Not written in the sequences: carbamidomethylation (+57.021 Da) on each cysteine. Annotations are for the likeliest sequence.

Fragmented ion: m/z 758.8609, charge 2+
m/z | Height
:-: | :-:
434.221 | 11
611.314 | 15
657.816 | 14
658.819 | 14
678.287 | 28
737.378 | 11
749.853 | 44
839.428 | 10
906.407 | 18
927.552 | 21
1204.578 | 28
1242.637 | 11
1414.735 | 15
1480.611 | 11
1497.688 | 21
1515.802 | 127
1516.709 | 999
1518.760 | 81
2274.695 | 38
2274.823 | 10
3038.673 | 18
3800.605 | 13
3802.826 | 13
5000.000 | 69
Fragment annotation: 611.314: b5; 678.287: y5; 749.853: precursor-H2O++; 839.428: b7; 906.407: y7; 1516.709: precursor
Ranking:
  LERPDLDEEMNR	tentative
Precursor neutral mass: 1515.707 Da

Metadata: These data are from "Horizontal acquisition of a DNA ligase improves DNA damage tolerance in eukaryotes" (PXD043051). Biological source: Adineta vaga. Sample conditions: material: whole animal soluble protein extract. The protein sample was treated with trypsin for digestion. Acquisition instrument: timsTOF Pro.